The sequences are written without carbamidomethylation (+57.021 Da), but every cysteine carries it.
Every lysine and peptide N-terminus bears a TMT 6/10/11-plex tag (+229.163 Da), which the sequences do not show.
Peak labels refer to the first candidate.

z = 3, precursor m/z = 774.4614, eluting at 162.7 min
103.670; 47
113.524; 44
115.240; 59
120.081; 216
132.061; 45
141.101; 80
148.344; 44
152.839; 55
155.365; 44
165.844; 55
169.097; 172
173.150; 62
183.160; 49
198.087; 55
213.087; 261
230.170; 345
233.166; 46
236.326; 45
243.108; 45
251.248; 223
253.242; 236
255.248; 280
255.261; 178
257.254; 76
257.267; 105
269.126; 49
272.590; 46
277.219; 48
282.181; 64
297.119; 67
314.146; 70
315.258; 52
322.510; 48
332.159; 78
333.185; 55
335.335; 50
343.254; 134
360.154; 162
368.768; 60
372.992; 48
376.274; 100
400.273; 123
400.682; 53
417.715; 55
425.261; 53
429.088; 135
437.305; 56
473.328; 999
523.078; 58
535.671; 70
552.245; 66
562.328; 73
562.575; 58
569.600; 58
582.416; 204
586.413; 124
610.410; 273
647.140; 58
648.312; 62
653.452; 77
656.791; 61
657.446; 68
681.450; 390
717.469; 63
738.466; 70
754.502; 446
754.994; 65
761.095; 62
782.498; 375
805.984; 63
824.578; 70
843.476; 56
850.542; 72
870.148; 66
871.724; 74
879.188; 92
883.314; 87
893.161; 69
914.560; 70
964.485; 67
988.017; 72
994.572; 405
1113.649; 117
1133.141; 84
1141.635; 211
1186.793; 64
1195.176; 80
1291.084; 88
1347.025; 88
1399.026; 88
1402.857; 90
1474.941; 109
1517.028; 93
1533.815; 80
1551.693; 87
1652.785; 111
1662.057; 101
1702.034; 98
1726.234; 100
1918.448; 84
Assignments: [(376.27, "y1 +K"), (473.33, "y2 +P"), (586.41, "y3 +L"), (657.45, "y4 +A"), (754.50, "y5 +P"), (343.25, "b1 +I"), (400.27, "b2 +G"), (610.41, "b4 +PI"), (681.45, "b5 +A"), (782.50, "b6 +T"), (994.57, "b8 +PD"), (1141.64, "b9 +F"), (315.26, "a1"), (582.42, "a4"), (653.45, "a5"), (1113.65, "a9"), (282.18, "internal-PIA"), (314.15, "internal-QNA"), (360.15, "internal-PDF"), (120.08, "imm F"), (230.17, "tag ion")]
Top hit: IGPIATPDFIQNAPALPK, 99%
PTMs: only the fixed ones
Formula: C103[13C]8H179N23[15N]2O28
Precursor error: +2.7 ppm
Bond coverage: 12 of 17
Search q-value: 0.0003

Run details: Biological source: Cyprinodon variegatus. Recorded for this sample: run type: fraction series; material: liver; sex: male; TMT mix: 5 ethinyl estradiol 100 ng/L pools and 5 solvent control (DMSO) pools; time: 7 days exposure. The proteins were cleaved with trypsin. Which instrument? LTQ Orbitrap Elite.